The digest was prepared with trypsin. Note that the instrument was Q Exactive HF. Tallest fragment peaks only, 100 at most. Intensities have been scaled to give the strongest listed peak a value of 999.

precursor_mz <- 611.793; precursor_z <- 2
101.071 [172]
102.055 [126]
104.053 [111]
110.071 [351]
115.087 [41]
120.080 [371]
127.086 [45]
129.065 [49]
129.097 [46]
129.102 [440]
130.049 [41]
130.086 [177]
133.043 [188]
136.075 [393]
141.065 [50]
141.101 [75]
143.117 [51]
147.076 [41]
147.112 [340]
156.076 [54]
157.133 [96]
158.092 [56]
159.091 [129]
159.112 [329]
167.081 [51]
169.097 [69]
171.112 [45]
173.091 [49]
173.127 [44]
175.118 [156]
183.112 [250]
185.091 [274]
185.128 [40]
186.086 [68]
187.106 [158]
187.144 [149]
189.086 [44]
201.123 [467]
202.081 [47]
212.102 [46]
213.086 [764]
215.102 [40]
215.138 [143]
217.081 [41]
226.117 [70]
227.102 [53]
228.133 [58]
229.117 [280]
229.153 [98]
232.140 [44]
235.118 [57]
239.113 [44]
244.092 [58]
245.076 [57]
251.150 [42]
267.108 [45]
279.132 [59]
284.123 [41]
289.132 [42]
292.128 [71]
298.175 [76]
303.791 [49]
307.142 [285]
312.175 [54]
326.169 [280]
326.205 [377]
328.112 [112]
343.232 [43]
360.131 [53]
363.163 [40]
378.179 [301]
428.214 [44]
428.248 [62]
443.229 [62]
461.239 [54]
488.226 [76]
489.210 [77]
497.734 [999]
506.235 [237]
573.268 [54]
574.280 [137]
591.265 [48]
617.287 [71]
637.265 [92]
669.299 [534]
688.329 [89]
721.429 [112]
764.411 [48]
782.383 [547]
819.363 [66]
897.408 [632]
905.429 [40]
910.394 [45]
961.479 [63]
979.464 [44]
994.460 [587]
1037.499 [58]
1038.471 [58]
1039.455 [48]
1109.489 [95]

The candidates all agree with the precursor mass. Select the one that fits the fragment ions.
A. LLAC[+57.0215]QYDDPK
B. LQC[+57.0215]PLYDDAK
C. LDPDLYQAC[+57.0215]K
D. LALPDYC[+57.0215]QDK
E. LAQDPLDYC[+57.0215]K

LDPDLYQAC[+57.0215]K (C). Matching the b and y ions to the spectrum gives 2 for A, 2 for B, 12 for C, 4 for D and 7 for E.

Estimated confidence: 99%
Fragment annotation:
- Q immonium, 101.071
- y1-H2O, 129.102
- y1-NH3, 130.086
- C(cam) immonium, 133.043
- Y immonium, 136.075
- y1, 147.112
- internal DP-CO, 185.091
- a2, 201.123
- internal DP, 213.086
- b2, 229.117
- y2-H2O, 289.132
- internal YQ, 292.128
- a3, 298.175
- y2, 307.142
- b3, 326.169
- internal DPD, 328.112
- internal QAC[+57.0215], 360.131
- internal YQA, 363.163
- y3, 378.179
- y4-H2O, 488.226
- y4-NH3, 489.210
- y8^2, 497.734
- y4, 506.235
- internal PDLYQ, 617.287
- y5, 669.299
- internal PDLYQA, 688.329
- y6, 782.383
- y7, 897.408
- y8, 994.460
- y9, 1109.489